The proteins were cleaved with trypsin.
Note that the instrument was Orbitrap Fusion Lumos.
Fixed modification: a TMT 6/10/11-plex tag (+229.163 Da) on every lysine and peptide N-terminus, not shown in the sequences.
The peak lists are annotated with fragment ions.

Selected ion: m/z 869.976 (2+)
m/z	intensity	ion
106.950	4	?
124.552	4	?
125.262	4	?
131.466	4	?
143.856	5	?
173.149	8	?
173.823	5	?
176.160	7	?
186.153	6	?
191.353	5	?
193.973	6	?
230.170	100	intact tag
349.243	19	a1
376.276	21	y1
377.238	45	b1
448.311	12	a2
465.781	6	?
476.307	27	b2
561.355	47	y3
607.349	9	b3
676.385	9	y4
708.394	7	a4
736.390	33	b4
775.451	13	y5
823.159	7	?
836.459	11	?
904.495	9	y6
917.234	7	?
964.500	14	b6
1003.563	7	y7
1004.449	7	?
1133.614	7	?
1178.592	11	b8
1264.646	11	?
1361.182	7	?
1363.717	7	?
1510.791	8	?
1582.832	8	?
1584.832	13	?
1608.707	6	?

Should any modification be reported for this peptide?
Nope.

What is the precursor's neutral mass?
Multiplying (m/z − 1.00728) by 2 gives a neutral mass of 1737.937 Da.

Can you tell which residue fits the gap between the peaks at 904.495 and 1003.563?
Observed 99.068, residue mass 99.068, matched to valine (V).

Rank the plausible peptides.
{"FVMEVEVDGQK": 0.99}

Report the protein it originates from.
Interleukin enhancer binding factor 3 (ILF3, A0A8C0Z167), residues 559 to 569; it is shared, with other genes numbering 1.